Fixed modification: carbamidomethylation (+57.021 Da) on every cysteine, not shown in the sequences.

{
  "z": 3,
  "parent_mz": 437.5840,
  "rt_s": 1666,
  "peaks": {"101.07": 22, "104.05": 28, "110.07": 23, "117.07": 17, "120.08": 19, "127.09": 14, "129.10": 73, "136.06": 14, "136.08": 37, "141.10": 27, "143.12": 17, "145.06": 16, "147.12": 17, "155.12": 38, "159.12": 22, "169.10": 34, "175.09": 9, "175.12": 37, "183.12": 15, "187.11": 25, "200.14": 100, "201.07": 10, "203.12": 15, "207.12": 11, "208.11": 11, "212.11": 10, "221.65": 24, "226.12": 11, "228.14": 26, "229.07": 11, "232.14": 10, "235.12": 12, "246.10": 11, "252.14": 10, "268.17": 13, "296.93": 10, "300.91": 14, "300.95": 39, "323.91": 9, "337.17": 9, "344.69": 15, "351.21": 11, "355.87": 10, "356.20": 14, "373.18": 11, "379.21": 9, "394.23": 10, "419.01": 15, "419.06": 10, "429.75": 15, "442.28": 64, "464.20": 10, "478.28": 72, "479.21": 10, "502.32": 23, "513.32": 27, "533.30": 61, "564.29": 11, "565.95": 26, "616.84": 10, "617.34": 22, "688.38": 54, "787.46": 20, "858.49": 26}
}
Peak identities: 175.12 y1 +R; 502.32 y4 +QAK; 617.34 y5 +D; 688.38 y6 +A; 344.69 y6++; 787.46 y7 +V; 394.23 y7++; 858.49 y8 +A; 429.75 y8++; 478.28 y9++ +P; 228.14 b2 +NI; 356.20 b3 +Q; 533.30 y10-H2O++; 200.14 a2; 268.17 internal-PAV; 101.07 imm. Q
Candidate: NIQPAVADQAKR
How sure: 0.99
Alternatives: nothing close
PTMs: none
Formula: C55H95N19O18
Bond coverage: 8 of 11
Observed mass: 1309.730 Da
Residues whose order the peaks leave open: N1-I2, Q9-K11

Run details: Recorded for this sample: material: bacterial cells; medium: meat simulation medium; time: exponential growth phase. The peptides come from proteins digested with trypsin. Which instrument and fragmentation? Q Exactive HF-X and HCD.